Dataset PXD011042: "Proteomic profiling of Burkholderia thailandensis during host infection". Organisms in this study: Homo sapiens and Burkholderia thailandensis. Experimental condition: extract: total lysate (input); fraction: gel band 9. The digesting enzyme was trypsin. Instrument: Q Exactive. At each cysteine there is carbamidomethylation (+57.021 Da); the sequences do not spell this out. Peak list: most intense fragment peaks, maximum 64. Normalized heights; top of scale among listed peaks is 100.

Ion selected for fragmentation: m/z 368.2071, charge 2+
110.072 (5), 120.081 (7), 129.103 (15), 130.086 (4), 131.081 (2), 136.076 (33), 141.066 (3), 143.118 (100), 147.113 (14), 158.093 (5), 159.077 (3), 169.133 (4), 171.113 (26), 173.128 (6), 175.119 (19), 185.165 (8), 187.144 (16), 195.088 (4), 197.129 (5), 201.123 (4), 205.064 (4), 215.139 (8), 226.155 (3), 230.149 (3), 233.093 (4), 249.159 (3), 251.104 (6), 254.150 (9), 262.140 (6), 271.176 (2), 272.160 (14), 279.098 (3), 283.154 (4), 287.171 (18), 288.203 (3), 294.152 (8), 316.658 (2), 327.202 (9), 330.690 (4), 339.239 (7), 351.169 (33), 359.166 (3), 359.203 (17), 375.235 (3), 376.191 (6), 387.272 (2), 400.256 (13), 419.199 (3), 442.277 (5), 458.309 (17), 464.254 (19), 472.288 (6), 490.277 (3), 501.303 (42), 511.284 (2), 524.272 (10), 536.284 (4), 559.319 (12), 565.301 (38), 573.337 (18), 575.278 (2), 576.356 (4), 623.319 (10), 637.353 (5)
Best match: GLTLGM[Oxidation]K
Certainty: 95%
Not ruled out: none in contention
Precursor error: -0.0 ppm | Explained intensity: 61% | Bond coverage: 5 of 6 | Measured neutral mass: 734.400 Da | Residues the ladder does not order: G1-L2
Fragment assignments:
110.072 5 ?
120.081 7 ?
129.103 15 y1-H2O
130.086 4 y1-NH3
131.081 2 ?
136.076 33 ?
141.066 3 ?
143.118 100 a2
147.113 14 y1
158.093 5 ?
159.077 3 ?
169.133 4 ?
171.113 26 b2
173.128 6 ?
175.119 19 ?
185.165 8 ?
187.144 16 int LT-CO
195.088 4 ?
197.129 5 int LT-H2O
201.123 4 ?
205.064 4 int GM[Oxidation]
215.139 8 int LT
226.155 3 ?
230.149 3 y2-CH4SO
233.093 4 ?
249.159 3 ?
251.104 6 ?
254.150 9 b3-H2O
262.140 6 ?
271.176 2 ?
272.160 14 b3
279.098 3 ?
283.154 4 y5²⁺
287.171 18 y3-CH4SO
288.203 3 ?
294.152 8 y2
316.658 2 ?
327.202 9 ?
330.690 4 y6-H2O²⁺
339.239 7 ?
351.169 33 y3
359.166 3 ?
359.203 17 precursor-H2O²⁺
375.235 3 ?
376.191 6 ?
387.272 2 ?
400.256 13 y4-CH4SO
419.199 3 int TLGM[Oxidation]
442.277 5 ?
458.309 17 ?
464.254 19 y4
472.288 6 ?
490.277 3 ?
501.303 42 y5-CH4SO
511.284 2 ?
524.272 10 ?
536.284 4 ?
559.319 12 ?
565.301 38 y5
573.337 18 ?
575.278 2 ?
576.356 4 ?
623.319 10 ?
637.353 5 ?